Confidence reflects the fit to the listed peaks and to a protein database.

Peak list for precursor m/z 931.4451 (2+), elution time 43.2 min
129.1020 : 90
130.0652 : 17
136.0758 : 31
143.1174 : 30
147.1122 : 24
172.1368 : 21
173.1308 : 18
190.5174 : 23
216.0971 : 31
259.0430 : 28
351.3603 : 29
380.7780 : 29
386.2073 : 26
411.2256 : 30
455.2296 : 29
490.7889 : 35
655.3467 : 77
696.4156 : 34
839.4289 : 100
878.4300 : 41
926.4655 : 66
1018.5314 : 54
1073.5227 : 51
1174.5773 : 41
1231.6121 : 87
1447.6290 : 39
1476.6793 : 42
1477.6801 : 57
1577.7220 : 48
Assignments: {"147.1122": "y1", "411.2256": "y3", "655.3467": "y5", "839.4289": "y7", "926.4655": "y8", "1073.5227": "y9", "1174.5773": "y10", "1231.6121": "y11", "1476.6793": "y14", "1577.7220": "y15", "386.2073": "b4", "129.1020": "y1-H2O", "143.1174": "a2", "216.0971": "internal-NT", "136.0758": "Y immonium", "1477.6801": "y14 13C"}
Possible identities:
1. GLNTGGMGTFSPSPFYTK (99%)
PTMs: none; Chemical formula: C84H124N20O26S; Calculated monoisotopic mass: 1860.8716 Da; Precursor mass error: +2.2 ppm; Explained intensity: 68%; Cleavages seen: 10 of 17; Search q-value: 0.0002; Protein: Phosphoribosylamine--glycine ligase (purD, B0MGP7); Protein's organism: Anaerostipes caccae; Order not shown by the fragments: G1-N3, G5-M7, P12-S13, P14-F15, Y16-T17

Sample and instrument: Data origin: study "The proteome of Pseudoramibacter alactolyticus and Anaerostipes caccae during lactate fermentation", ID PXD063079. Organisms in this study: Anaerostipes caccae and Pseudoramibacter alactolyticus. The sample: material: cells; time: mid-exponential phase. Cleaved with trypsin. The mass spectrometer used was Q Exactive, with HCD as the fragmentation method.